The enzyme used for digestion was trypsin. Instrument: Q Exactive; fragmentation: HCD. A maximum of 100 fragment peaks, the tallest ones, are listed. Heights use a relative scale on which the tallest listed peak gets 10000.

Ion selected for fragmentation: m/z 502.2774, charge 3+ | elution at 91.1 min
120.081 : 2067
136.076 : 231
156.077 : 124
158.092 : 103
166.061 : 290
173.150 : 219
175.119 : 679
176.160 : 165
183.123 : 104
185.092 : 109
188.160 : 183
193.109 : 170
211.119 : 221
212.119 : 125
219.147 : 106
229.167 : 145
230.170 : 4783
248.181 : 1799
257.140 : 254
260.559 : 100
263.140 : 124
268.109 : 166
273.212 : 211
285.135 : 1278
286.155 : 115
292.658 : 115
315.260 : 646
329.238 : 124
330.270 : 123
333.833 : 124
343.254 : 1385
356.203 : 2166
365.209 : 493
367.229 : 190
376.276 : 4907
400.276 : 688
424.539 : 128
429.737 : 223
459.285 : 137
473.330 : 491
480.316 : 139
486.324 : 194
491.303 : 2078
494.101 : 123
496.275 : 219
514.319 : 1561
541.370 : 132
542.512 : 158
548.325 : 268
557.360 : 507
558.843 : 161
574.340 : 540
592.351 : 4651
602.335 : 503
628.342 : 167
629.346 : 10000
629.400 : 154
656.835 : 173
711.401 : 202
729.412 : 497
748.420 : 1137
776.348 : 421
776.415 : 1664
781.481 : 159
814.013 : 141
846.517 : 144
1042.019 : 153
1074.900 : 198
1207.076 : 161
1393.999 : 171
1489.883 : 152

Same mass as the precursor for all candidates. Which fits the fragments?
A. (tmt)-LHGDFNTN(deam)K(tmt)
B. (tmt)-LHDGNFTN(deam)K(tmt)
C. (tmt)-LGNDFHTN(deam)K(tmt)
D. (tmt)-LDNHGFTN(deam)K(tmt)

Answer: C, (tmt)-LGNDFHTN(deam)K(tmt). b and y ion matches: 5 for A, 5 for B, 10 for C and 4 for D.

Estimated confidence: secure, 99%
Labelled peaks: 376.276 y1, 491.303 y2, 592.351 y3, 729.412 y4, 365.209 y4^2, 343.254 b1, 400.276 b2, 514.319 b3, 629.346 b4, 776.415 b5, 574.340 y3-H2O, 711.401 y4-H2O, 356.203 y4-H2O^2, 429.737 y5-H2O^2, 315.260 a1, 486.324 a3, 748.420 a5, 496.275 prec-H2O^3, 257.140 internal-FH-CO, 285.135 internal-FH, 120.081 imm(F), 230.170 tag ion